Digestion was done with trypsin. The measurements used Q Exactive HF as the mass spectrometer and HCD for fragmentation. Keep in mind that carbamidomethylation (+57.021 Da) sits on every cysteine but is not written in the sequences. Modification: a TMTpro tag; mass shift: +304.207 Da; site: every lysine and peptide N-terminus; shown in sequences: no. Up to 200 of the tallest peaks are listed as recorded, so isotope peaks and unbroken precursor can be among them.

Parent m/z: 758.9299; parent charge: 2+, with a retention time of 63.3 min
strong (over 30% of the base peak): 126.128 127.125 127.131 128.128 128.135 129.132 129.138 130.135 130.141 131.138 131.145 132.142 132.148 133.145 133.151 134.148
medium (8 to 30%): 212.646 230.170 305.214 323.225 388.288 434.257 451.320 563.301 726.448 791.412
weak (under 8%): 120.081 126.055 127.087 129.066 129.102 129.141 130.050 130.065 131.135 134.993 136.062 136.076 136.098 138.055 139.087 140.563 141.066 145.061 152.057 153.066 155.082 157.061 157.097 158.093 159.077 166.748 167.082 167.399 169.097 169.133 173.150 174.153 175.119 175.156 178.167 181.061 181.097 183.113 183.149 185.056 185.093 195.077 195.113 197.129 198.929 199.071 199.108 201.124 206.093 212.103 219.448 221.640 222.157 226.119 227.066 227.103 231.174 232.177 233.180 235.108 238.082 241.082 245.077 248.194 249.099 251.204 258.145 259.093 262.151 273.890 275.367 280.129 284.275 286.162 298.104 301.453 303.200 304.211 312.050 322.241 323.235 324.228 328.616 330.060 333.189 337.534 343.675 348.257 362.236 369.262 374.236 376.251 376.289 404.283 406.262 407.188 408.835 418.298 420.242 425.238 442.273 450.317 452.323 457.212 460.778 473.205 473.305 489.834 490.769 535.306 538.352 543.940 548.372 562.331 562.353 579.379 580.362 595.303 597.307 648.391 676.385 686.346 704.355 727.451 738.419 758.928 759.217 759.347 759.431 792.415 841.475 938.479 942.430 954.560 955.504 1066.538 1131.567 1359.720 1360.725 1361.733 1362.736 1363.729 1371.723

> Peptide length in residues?
Residue count: 7.

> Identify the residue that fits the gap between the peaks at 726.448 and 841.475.
A residue mass of 115.027, that of aspartate (D), matches the observed gap of 115.027.

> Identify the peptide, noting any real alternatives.
EELDFQK
Probability: 99%
Runners-up: none in contention

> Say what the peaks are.
immonium F = 120.081; reporter ion = 126.128; reporter ion = 127.125; reporter ion = 127.131; reporter ion = 128.128; reporter ion = 128.135; reporter ion = 129.132; reporter ion = 129.138; reporter ion = 129.141; reporter ion = 130.135; reporter ion = 130.141; reporter ion = 131.135; reporter ion = 131.138; reporter ion = 131.145; reporter ion = 132.142; reporter ion = 132.148; reporter ion = 133.145; reporter ion = 133.151; reporter ion = 134.148; tag ion = 305.214; a1 = 406.262; b1 = 434.257; y1 = 451.320; y1+i = 452.323; a2 = 535.306; y2-17 = 562.353; b2 = 563.301; y2 = 579.379; a3 = 648.391; b3 = 676.385; y3 = 726.448; y3+i = 727.451; parent^2 = 758.928; parent^2+i = 759.431; b4 = 791.412; b4+i = 792.415; y4 = 841.475; b5 = 938.479; y5 = 954.560; b6 = 1066.538

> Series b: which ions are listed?
b1, b2, b3, b4, b5 and b6.